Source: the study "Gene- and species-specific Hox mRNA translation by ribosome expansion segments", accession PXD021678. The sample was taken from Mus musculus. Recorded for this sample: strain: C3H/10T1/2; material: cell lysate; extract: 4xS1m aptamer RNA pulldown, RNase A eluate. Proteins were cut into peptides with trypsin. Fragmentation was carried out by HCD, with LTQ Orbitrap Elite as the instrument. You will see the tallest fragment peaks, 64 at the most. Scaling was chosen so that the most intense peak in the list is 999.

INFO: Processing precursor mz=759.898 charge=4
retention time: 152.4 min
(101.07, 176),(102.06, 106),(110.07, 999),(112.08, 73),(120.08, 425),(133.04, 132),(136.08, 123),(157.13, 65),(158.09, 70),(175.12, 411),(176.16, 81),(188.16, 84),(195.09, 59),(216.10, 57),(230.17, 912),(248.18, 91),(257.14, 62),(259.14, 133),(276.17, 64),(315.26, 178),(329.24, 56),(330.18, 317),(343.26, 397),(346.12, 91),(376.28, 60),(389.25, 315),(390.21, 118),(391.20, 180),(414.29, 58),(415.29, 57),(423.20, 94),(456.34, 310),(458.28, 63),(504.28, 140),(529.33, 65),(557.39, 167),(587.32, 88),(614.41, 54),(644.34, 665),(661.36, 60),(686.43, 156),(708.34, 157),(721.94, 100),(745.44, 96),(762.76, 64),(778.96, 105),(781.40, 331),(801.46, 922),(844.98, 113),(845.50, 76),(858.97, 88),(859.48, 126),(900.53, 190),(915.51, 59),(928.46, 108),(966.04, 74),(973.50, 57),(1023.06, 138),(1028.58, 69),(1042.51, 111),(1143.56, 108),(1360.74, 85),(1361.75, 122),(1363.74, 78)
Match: (+229.16)-LITEDVQGK(+229.16)NC(+57.02)LTNFHGM(+15.99)DLTR
Conf.: 99%
Also possible: none found
Elemental formula: C124[13C]8H216N34[15N]2O41S2; Monoisotopic mass: 3035.5574 Da; Explained intensity: 81%; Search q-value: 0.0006; Observed mass: 3035.563 Da
Marked peaks: 101.07: Imm-Q | 102.06: Imm-E | 110.07: Imm-H | 120.08: Imm-F | 133.04: Imm-C(cam) | 158.09: y1-NH3 | 175.12: y1 | 195.09: int(HG) | 216.10: int(TN) | 230.17: tag ion | 259.14: y2-NH3 | 276.17: y2 | 315.26: a1 | 343.26: b1 | 346.12: int(TED) | 389.25: y3 | 391.20: y7-CH4SO++ | 415.29: int(GK(+229.16)) | 423.20: y7++ | 456.34: b2 | 504.28: y4 | 557.39: b3 | 587.32: y5-CH4SO | 644.34: y6-CH4SO | 686.43: b4 | 708.34: y6 | 721.94: b9++ | 778.96: b10++ | 781.40: y7-CH4SO | 801.46: b5 | 858.97: b11++ | 859.48: b11++ isotope | 900.53: b6 | 915.51: b12++ | 928.46: y8-CH4SO | 966.04: b13++ | 1023.06: b14++ | 1028.58: b7 | 1042.51: y9-CH4SO | 1143.56: y10-CH4SO